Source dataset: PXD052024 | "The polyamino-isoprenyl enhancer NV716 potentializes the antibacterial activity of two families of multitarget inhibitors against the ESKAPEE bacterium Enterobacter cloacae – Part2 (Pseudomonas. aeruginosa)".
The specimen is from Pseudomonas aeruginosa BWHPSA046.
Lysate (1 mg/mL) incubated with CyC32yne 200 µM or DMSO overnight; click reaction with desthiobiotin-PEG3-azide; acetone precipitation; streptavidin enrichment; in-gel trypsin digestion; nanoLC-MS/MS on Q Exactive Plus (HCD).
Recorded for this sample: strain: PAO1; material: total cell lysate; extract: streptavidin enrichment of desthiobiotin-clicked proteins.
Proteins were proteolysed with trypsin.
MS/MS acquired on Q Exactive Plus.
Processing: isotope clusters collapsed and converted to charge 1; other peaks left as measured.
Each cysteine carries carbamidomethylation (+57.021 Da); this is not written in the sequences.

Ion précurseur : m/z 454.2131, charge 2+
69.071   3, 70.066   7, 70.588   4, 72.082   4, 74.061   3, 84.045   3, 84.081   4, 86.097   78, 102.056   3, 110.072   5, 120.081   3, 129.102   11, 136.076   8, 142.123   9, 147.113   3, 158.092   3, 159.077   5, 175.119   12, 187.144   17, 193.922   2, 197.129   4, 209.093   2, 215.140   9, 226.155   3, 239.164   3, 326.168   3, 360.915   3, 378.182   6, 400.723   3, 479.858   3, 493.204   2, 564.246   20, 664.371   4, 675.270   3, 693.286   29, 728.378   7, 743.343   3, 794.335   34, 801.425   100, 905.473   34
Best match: ITEADCAK
Estimated probability: 99%
Alternative assignments: -
Modifications: only the fixed ones; Chemical formula: C36H62N10O15S; Theoretical neutral mass: 906.4117 Da; Error: -0.0 ppm; Backbone bonds with an ion: 6 of 7; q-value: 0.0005; Protein: Adenylate kinase (adk, Q9HXV4); Position in protein: 72-79; Organism: Pseudomonas aeruginosa; Precursor neutral mass: 906.412 Da; Order not fixed by the main ion series: C6-A7
Interpreted peaks:
69.071   3 [?], 70.066   7 [?], 70.588   4 [?], 72.082   4 [?], 74.061   3 [imm(T)], 84.045   3 [imm(E-H2O)], 84.081   4 [imm(K-NH3)], 86.097   78 [imm(L/I)], 102.056   3 [imm(E)], 110.072   5 [?], 120.081   3 [?], 129.102   11 [y1-H2O], 136.076   8 [?], 142.123   9 [?], 147.113   3 [y1], 158.092   3 [?], 159.077   5 [?], 175.119   12 [?], 187.144   17 [a2], 193.922   2 [?], 197.129   4 [b2-H2O], 209.093   2 [?], 215.140   9 [b2], 226.155   3 [?], 239.164   3 [?], 326.168   3 [b3-H2O], 360.915   3 [?], 378.182   6 [y3], 400.723   3 [?], 479.858   3 [?], 493.204   2 [y4], 564.246   20 [y5], 664.371   4 [?], 675.270   3 [y6-H2O], 693.286   29 [y6], 728.378   7 [?], 743.343   3 [?], 794.335   34 [y7], 801.425   100 [?], 905.473   34 [?]